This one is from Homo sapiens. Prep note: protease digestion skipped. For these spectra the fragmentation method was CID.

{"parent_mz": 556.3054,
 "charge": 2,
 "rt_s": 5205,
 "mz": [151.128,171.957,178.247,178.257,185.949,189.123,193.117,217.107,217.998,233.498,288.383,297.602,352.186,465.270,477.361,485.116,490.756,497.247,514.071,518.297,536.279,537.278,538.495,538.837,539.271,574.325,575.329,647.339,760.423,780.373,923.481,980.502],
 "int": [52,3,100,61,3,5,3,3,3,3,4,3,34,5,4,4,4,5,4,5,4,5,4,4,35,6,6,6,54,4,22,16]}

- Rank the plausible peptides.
  YLLQEIYGI, 99%

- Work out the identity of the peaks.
  189.123 y2, 352.186 y3, 465.270 y4, 518.297 b4, 647.339 b5, 760.423 b6, 923.481 b7, 980.502 b8

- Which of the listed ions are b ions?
  b4, b5, b6, b7 and b8.

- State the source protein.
  E3 ubiquitin-protein ligase MGRN1 (MGRN1, O60291), residues 248 to 256 (other genes whose proteins hold it: 1).